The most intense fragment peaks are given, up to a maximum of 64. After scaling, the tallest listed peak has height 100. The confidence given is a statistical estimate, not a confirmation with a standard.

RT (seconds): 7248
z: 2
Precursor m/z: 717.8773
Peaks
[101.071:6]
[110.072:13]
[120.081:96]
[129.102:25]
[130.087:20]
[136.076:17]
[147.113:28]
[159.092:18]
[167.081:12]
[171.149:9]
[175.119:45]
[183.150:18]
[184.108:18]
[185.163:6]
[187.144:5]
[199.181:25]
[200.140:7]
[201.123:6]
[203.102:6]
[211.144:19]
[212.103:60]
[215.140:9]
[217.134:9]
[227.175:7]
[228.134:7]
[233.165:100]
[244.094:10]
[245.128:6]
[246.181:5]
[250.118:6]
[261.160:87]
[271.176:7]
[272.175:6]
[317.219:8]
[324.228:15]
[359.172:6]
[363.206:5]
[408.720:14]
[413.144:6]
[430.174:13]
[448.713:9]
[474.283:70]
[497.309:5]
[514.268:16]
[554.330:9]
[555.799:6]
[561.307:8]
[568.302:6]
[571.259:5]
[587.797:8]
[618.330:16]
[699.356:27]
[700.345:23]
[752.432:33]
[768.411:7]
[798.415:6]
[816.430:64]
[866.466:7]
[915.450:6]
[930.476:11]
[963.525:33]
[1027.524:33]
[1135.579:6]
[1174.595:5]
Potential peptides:
1. FLFPNPTGPM[+15.9949]AVK | firm
Modifications: oxidation on M10
Chemical formula: C68H103N15O17S
Calculated monoisotopic mass: 1433.7377 Da
Matched intensity: 64%
Bonds covered: 9 of 12
Source protein: GOST seven transmembrane domain-containing protein (C52B9.4, Q22938)
Residues: 131-143
Species: Caenorhabditis elegans
Marked peaks:
- 233.165: a2
- 120.081: immonium F
- 261.160: b2
- 816.430: y8
- 212.103: PN internal
- 963.525: y10-CH4SO
- 752.432: y8-CH4SO
- 1027.524: y10
- 147.113: y1
- 699.356: b6-NH3
- 129.102: y1-H2O
- 130.087: y1-NH3
- 184.108: PN-CO internal
- 618.330: y6
- 514.268: y10^2+
- 408.720: y8^2+
- 930.476: y9
- 554.330: y6-CH4SO
- 217.134: FP-CO internal
- 587.797: y11^2+
- 317.219: y3
- 561.307: y5
- 245.128: FP internal
- 359.172: FPN internal
- 798.415: y8-H2O
- 555.799: y11-CH4SO^2+
- 246.181: y2
- 571.259: PTGPM[+15.9949]A internal
- 497.309: y5-CH4SO
- 1174.595: y11

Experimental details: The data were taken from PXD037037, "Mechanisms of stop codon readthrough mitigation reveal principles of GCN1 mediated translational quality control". Species in the dataset: Caenorhabditis elegans and Homo sapiens. The enzyme used for digestion was trypsin. Instrument = Q Exactive HF; fragmentation = HCD.